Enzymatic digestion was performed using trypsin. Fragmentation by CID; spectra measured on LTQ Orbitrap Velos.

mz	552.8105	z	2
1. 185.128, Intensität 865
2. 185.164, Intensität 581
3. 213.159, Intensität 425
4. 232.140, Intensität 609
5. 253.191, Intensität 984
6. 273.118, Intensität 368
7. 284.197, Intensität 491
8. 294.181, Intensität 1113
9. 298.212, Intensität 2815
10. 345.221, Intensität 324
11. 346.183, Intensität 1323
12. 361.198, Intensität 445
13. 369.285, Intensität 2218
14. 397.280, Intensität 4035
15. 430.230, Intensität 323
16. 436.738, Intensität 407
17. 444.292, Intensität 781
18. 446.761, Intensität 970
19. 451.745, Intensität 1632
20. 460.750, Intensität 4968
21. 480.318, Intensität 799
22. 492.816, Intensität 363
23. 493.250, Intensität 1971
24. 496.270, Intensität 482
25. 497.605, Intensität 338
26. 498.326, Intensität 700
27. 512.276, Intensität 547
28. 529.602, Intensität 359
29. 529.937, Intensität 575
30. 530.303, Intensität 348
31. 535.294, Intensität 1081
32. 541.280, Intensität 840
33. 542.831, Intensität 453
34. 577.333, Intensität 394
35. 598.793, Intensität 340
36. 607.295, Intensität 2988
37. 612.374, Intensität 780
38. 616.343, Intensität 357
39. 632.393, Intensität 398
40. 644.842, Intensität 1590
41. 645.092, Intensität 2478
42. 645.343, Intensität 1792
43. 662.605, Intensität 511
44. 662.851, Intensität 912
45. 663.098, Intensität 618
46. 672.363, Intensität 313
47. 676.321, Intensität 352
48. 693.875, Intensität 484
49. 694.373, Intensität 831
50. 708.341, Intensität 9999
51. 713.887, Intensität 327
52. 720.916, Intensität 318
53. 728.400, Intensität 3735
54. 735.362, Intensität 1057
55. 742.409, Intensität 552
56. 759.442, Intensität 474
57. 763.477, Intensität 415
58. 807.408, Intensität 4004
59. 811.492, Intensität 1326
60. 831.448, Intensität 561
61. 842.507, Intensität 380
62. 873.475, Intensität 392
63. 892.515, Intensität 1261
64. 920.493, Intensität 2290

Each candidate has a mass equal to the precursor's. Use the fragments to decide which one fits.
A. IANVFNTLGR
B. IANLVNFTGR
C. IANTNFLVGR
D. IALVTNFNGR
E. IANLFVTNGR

D (IALVTNFNGR). The b and y ions that match come to 7 for A, 6 for B, 7 for C, 16 for D and 8 for E.

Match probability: 0.99
Interpreted peaks: 232.140 -> y2 | 346.183 -> y3 | 493.250 -> y4 | 607.295 -> y5 | 708.341 -> y6 | 807.408 -> y7 | 920.493 -> y8 | 460.750 -> y8(2+) | 496.270 -> y9(2+) | 185.128 -> b2 | 298.212 -> b3 | 397.280 -> b4 | 498.326 -> b5 | 612.374 -> b6 | 759.442 -> b7 | 873.475 -> b8 | 451.745 -> y8-H2O(2+) | 480.318 -> b5-H2O | 742.409 -> b7-NH3 | 369.285 -> a4 | 185.164 -> int(LV-CO) | 213.159 -> int(LV) | 284.197 -> int(ALV)